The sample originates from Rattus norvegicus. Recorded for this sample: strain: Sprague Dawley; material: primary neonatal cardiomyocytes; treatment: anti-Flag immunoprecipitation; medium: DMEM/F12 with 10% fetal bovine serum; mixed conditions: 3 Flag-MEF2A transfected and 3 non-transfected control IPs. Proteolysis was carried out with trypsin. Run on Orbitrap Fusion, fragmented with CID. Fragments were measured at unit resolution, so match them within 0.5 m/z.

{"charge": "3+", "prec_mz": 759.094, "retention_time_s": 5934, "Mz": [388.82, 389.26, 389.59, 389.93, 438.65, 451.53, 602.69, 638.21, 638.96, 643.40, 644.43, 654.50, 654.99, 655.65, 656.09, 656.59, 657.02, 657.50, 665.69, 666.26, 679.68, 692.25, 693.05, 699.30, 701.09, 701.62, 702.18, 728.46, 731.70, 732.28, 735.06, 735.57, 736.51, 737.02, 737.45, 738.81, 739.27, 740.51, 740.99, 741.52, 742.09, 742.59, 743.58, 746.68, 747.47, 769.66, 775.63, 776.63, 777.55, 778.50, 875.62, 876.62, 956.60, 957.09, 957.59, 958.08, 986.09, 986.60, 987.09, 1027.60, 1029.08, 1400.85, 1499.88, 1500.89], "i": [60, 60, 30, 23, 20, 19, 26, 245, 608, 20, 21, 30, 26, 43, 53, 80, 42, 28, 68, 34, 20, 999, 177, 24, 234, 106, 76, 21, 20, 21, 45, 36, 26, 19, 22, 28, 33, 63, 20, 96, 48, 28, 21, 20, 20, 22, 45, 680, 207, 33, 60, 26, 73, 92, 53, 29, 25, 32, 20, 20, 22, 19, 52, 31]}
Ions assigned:
b11-H2O++ 692.25
y4 776.63
y9-NH3++ 638.21
b11++ 701.09
y4 isotope 777.55
b12-H2O++ 741.52
b10-H2O++ 656.59
y4++ 388.82
y5 875.62
b12 1499.88
b12 isotope 1500.89
b3 602.69
y5 isotope 876.62
y1 451.53
b11 1400.85
First choice: [iTRAQ8plex]-LIAPVADDETAVPNNK[iTRAQ8plex] 0.90
PTMs: an iTRAQ 8-plex tag on the N-terminus and an iTRAQ 8-plex tag on K16; Chemical formula: C86[13C]14H167N25[15N]2O32; Monoisotopic mass: 2274.2681 Da; Matched intensity: 53%; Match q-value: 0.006; Measured neutral mass: 2274.260 Da; Residues the ladder does not order: L1-A3, P4-A11, P13-N15